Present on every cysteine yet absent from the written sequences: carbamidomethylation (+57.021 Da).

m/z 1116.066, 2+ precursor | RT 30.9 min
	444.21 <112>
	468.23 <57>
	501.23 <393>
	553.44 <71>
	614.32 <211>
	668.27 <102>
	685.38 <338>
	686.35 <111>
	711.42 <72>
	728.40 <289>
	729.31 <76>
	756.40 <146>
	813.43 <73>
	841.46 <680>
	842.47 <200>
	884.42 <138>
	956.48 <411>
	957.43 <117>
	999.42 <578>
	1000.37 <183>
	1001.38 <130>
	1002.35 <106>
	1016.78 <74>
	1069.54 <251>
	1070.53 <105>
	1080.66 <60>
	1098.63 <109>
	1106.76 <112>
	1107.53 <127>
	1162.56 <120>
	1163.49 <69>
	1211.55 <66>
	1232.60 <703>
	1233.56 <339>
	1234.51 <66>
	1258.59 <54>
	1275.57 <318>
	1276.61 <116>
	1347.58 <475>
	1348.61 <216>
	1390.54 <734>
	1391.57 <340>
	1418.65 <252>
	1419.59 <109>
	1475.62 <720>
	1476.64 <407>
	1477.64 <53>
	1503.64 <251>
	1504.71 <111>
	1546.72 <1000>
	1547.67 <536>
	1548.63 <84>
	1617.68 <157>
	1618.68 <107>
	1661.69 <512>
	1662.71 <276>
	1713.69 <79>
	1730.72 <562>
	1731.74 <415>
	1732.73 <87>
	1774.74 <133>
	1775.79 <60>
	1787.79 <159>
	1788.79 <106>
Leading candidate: AKEQLDAGADYLDLNIGPAEK (high, 99%)
Monoisotopic mass: 2230.1117 Da; Intensity explained: 93%; Cleavages seen: 16 of 20; Source protein: Carbon monoxide dehydrogenase (acsE, A0A0U3EME7); Location: 34-54; Observed mass: 2230.117 Da; Order not fixed by the main ion series: E3-Q4, P18-K21
Ions assigned: 444.21 y4; 501.23 y5; 553.44 b5-NH3; 614.32 y6; 668.27 b6-NH3; 685.38 b6; 686.35 b6 isotope; 711.42 y7-NH3; 728.40 y7; 729.31 y7 isotope; 756.40 b7; 813.43 b8; 841.46 y8; 842.47 y8 isotope; 884.42 b9; 956.48 y9; 957.43 y9 isotope; 999.42 b10; 1000.37 b10 isotope; 1016.78 y19(2+); 1069.54 y10; 1070.53 y10 isotope; 1080.66 y20(2+); 1162.56 b11; 1163.49 b11 isotope; 1232.60 y11; 1233.56 y11 isotope; 1258.59 b12-NH3; 1275.57 b12; 1276.61 b12 isotope; 1347.58 y12; 1348.61 y12 isotope; 1390.54 b13; 1391.57 b13 isotope; 1418.65 y13; 1419.59 y13 isotope; 1475.62 y14; 1476.64 y14 isotope; 1503.64 b14; 1504.71 b14 isotope; 1546.72 y15; 1547.67 y15 isotope; 1617.68 b15; 1618.68 b15 isotope; 1661.69 y16; 1662.71 y16 isotope; 1713.69 b16-NH3; 1730.72 b16; 1731.74 b16 isotope; 1774.74 y17; 1775.79 y17 isotope; 1787.79 b17; 1788.79 b17 isotope

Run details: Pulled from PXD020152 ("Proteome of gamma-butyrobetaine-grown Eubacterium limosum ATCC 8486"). Sample species: Eubacterium limosum. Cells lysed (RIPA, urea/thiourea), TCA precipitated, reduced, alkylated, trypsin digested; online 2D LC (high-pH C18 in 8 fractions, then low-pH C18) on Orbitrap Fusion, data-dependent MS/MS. The sample: strain: ATCC 8486; genome: CP019962.1; material: cells; treatment: gamma-butyrobetaine as growth substrate; dose: 50 mM; medium: defined anaerobic low salt medium. Protein cleavage by trypsin. Acquisition instrument: Orbitrap Fusion. Fragments were measured at unit resolution, so match them within 0.5 m/z.